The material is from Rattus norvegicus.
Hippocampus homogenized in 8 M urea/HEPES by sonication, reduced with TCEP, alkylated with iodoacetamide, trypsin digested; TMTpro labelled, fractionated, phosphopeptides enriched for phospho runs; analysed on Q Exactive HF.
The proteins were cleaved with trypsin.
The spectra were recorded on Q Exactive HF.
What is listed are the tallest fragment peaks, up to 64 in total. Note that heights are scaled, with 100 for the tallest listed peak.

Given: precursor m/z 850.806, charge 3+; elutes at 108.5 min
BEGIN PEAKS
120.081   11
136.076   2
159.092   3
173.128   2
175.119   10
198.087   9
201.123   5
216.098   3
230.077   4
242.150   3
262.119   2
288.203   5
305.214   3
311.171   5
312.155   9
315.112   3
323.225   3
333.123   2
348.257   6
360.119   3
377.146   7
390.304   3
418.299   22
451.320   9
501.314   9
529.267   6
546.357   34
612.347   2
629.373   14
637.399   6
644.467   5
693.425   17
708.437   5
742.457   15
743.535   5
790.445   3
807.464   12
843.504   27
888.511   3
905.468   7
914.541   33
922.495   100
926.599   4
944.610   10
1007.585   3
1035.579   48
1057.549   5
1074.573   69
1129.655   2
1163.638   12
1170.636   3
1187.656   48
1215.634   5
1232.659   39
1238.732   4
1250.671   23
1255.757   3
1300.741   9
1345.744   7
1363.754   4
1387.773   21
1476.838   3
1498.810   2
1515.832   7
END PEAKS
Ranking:
1. [TMTpro]-IQFNDLQSLLC[Carbamidomethyl]ATLQNVLR 99%
Calculated mass: 2549.3960 Da
Matched intensity: 87%
Bond coverage: 17 of 18
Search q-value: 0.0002
Source protein: Importin subunit beta-1 (Kpnb1, F2Z3Q8)
Taxon: Rattus norvegicus
Precursor neutral mass: 2549.396 Da
Fragment annotation:
BEGIN PEAKS
120.081   11 = imm(F)
136.076   2 = unassigned
159.092   3 = unassigned
173.128   2 = internal SL-CO
175.119   10 = y1
198.087   9 = internal QS-H2O
201.123   5 = internal SL
216.098   3 = internal QS
230.077   4 = internal ND
242.150   3 = internal LQ
262.119   2 = internal FN
288.203   5 = y2
305.214   3 = cleaved tag
311.171   5 = unassigned
312.155   9 = unassigned
315.112   3 = internal C[Carbamidomethyl]AT-H2O
323.225   3 = unassigned
333.123   2 = internal C[Carbamidomethyl]AT
348.257   6 = unassigned
360.119   3 = unassigned
377.146   7 = internal FND
390.304   3 = a1
418.299   22 = b1
451.320   9 = unassigned
501.314   9 = y4
529.267   6 = unassigned
546.357   34 = b2
612.347   2 = y5-NH3
629.373   14 = y5
637.399   6 = unassigned
644.467   5 = unassigned
693.425   17 = b3
708.437   5 = unassigned
742.457   15 = y6
743.535   5 = unassigned
790.445   3 = b4-NH3
807.464   12 = b4
843.504   27 = y7
888.511   3 = unassigned
905.468   7 = b5-NH3
914.541   33 = y8
922.495   100 = b5
926.599   4 = unassigned
944.610   10 = unassigned
1007.585   3 = a6
1035.579   48 = b6
1057.549   5 = y9-NH3
1074.573   69 = y9
1129.655   2 = unassigned
1163.638   12 = b7
1170.636   3 = y10-NH3
1187.656   48 = y10
1215.634   5 = unassigned
1232.659   39 = b8-H2O
1238.732   4 = unassigned
1250.671   23 = b8
1255.757   3 = unassigned
1300.741   9 = y11
1345.744   7 = b9-H2O
1363.754   4 = b9
1387.773   21 = y12
1476.838   3 = b10
1498.810   2 = y13-NH3
1515.832   7 = y13
END PEAKS
Likely interfering peptide: [TMTpro]-LLIVSNPVDILTYVAWK[TMTpro] (3+, m/z 851.52): y1 451.320, y2 637.399, b3 644.467, y3 708.437, b4 743.535, b6 944.610, b9 1255.757